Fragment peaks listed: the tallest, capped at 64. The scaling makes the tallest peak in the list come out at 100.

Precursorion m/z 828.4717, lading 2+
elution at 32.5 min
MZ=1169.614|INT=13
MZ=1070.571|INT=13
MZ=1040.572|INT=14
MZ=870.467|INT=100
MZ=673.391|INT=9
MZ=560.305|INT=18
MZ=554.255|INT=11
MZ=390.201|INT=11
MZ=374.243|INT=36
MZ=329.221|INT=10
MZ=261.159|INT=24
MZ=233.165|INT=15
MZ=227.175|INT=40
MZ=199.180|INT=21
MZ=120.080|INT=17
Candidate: ILFLEGIPNVQDLGK, moderate; ILFLEGLPNVQDLGK, very low
The I/L forms fit the peaks equally well.
Observed mass: 1654.929 Da
Peak labels (top candidate): 120.080 is Imm-F, 199.180 is a2, 227.175 is b2, 233.165 is internal LF-CO, 261.159 is internal LF, 374.243 is b3, 390.201 is internal FLE, 554.255 is internal PNVQD, 560.305 is y5, 673.391 is b6, 870.467 is y8, 1040.572 is y10, 1169.614 is y11

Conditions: Sample conditions: material: biological traces on historical clothing; extract: SDS-PAGE single band, trypsin digest. The proteins underwent trypsin digestion. Spectra were acquired on Orbitrap Astral.